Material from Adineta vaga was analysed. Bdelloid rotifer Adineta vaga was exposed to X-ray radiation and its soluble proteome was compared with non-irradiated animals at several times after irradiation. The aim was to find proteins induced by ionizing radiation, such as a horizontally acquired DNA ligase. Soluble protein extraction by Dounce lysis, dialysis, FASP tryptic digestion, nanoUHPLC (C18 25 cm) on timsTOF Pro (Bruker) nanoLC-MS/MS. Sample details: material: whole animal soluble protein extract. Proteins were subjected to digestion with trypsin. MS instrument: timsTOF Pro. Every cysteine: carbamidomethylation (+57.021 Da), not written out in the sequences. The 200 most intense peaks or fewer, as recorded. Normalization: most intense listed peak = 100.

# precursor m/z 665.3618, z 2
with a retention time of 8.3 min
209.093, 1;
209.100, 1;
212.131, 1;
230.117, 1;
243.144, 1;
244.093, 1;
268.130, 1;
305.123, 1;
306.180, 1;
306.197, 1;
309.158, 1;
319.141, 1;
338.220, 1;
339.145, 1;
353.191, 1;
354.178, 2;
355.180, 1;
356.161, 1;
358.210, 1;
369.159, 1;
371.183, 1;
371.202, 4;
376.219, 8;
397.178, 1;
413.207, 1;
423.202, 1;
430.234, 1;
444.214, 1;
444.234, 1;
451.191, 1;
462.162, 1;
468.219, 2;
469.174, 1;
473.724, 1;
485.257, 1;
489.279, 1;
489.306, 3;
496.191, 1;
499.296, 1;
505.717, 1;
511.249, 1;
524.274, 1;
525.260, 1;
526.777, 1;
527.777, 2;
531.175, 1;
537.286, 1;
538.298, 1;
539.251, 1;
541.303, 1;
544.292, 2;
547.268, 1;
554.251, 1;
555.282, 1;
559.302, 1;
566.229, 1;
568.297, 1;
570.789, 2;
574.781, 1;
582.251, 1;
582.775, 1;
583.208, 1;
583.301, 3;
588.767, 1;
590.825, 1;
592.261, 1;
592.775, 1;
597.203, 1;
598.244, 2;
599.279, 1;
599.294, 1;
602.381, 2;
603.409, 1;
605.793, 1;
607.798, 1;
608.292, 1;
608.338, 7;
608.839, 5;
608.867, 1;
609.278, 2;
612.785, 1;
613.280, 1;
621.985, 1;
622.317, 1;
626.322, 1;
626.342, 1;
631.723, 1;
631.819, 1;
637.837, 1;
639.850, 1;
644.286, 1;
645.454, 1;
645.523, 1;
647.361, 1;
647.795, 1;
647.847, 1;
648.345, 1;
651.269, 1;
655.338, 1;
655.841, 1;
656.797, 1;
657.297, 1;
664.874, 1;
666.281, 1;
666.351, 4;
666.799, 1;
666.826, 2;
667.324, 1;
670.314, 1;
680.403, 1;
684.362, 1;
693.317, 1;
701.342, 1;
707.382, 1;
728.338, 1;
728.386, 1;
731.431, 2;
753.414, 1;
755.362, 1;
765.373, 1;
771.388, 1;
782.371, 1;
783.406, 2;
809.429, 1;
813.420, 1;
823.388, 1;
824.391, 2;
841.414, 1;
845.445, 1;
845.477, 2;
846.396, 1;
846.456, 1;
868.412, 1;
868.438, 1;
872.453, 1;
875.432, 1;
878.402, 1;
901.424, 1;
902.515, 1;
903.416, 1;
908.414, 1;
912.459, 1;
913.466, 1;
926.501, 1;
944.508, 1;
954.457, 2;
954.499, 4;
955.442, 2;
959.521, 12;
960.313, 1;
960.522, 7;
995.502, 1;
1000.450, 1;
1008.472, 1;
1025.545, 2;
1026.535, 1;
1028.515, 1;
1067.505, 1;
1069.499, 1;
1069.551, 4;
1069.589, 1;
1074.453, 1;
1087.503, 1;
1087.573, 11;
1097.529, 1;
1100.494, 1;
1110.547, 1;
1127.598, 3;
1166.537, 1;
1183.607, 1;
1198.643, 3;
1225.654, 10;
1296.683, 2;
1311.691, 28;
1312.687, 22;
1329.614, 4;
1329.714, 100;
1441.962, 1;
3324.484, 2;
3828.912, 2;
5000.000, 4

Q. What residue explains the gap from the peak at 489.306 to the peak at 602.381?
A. Taking the difference yields 113.075, in agreement with leucine or isoleucine (L/I), residue mass 113.084.

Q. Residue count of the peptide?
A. The peptide is 12 residues long.

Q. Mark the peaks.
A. 376.219 y4; 489.306 y5 +L; 602.381 y6 +L; 731.431 y7 +E; 845.477 y8 +N; 959.521 y9 +N; 1087.573 y10 +Q; 544.292 y10^2; 608.338 y11^2 +K; 243.144 b2 +NK; 371.202 b3 +Q; 599.294 b5 +NN; 728.338 b6 +E; 841.414 b7 +L; 954.499 b8 +L; 1025.545 b9 +A; 1183.607 b11 +TG; 358.210 y4-H2O; 1069.551 y10-H2O; 1198.643 y11-NH3; 353.191 b3-H2O; 354.178 b3-NH3; 468.219 b4-NH3; 356.161 b6-NH3^2; 824.391 b7-NH3; 555.282 b10-NH3^2; 583.301 b11-H2O^2; 813.420 a7; 926.501 a8; 1329.714 precursor; 608.839 y11^2 isotope; 960.522 y9 isotope

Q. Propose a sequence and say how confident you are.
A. NKQNNELLATGK (99%)

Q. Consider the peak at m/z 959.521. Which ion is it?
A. Peak m/z 959.521 -> y9: the last 9 residues (NNELLATGK), charge 1+.

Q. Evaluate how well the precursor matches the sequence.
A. The error is +3.2 ppm relative to the theoretical m/z of 665.3597.